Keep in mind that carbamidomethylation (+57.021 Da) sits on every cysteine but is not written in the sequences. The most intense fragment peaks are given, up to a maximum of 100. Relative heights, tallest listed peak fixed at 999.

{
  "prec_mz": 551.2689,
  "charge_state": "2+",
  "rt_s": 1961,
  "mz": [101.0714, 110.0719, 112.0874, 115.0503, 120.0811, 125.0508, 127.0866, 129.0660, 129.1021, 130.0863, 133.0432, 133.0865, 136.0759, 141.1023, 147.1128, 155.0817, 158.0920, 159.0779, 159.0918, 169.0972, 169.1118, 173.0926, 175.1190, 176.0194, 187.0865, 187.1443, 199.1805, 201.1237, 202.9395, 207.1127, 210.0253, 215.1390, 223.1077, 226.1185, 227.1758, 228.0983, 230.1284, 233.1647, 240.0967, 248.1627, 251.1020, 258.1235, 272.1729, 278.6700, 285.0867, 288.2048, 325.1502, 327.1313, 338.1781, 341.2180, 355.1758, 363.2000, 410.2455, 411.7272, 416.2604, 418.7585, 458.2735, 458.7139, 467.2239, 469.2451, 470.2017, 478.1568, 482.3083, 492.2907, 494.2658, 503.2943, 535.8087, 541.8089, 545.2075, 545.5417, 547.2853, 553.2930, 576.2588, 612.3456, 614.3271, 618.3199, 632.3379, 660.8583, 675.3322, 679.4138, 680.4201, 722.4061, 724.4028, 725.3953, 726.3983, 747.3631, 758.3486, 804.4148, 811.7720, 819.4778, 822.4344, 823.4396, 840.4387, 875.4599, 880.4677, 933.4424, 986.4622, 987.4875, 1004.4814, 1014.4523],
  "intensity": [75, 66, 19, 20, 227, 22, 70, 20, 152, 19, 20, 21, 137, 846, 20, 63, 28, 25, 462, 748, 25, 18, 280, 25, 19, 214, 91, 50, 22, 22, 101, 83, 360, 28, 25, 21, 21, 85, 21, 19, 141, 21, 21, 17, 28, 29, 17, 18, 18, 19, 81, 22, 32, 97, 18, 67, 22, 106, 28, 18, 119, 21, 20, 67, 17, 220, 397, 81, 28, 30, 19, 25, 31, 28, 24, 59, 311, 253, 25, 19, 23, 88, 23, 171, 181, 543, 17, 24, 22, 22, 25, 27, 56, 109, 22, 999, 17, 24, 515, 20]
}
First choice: PAWDESQLR
Confidence: 99%
Close rivals: n/a
Modified residues: none
Formula: C48H72N14O16
Theoretical neutral mass: 1100.5251 Da
Mass error: -1.7 ppm
Intensity explained: 54%
Bonds covered: 8 of 8
Protein: Hypoxia-inducible factor 1-alpha inhibitor (HIF1AN, Q9NWT6)
Residues: 25-33
Observed mass: 1100.523 Da
Order not fixed by the main ion series: none
Matched peaks:
  101.0714 imm Q
  112.0874 imm R-NH3
  141.1023 a2
  158.0920 y1-NH3
  159.0918 imm W
  169.0972 b2
  175.1190 y1
  230.1284 internal-AW-CO
  258.1235 internal-AW
  288.2048 y2
  355.1758 b3
  416.2604 y3
  458.7139 y7-NH3(2+)
  467.2239 y7(2+)
  470.2017 b4
  503.2943 y4
  614.3271 y5-H2O
  632.3379 y5
  747.3631 y6
  933.4424 y7
  986.4622 y8-H2O
  1004.4814 y8

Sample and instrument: Material from Homo sapiens was analysed. Ion dissociation was performed by HCD.